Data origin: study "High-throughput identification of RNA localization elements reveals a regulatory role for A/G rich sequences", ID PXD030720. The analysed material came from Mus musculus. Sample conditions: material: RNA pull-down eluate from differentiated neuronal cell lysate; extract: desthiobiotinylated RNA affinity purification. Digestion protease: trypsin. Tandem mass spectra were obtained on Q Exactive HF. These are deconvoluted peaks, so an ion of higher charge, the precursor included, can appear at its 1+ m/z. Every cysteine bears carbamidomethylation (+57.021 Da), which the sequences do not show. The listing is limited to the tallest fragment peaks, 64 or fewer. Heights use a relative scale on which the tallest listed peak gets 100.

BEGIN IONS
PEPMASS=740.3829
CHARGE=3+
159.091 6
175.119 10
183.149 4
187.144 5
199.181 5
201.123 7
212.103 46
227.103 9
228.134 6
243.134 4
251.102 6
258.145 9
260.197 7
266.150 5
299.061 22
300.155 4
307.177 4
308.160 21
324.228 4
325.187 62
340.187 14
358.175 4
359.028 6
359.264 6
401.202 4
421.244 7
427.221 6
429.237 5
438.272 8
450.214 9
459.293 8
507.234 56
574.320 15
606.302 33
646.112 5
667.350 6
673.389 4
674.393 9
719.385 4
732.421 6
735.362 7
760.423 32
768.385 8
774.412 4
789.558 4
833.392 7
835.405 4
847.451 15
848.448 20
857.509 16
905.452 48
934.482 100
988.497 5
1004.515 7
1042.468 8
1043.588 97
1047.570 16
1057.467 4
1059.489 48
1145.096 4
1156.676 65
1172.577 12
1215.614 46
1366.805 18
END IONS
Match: LNGFQWSPELISSSVDALQK
Conf.: confident
Alternatives: nothing close
Modifications: none | Molecular formula: C100H155N25O32 | Calculated mass: 2218.1270 Da | Backbone bonds with an ion: 10 of 19 | From protein: Condensin-2 complex subunit D3 (Ncapd3, Q6ZQK0) | Residues whose order the peaks leave open: L1-N2, G3-S7, P8-E9, A17-K20
Identified fragments: {"y9": 934.482, "b9": 1059.489, "y7": 760.423, "y10": 1047.570, "y5": 574.320, "y8": 847.451, "internal PEL": 340.187, "b10": 1172.577, "y2-NH3": 258.145, "y4": 459.293, "b9-NH3": 1042.468, "b7": 833.392, "internal SPEL": 427.221, "Imm-W": 159.091, "b2": 228.134, "internal DAL": 300.155, "y6": 673.389}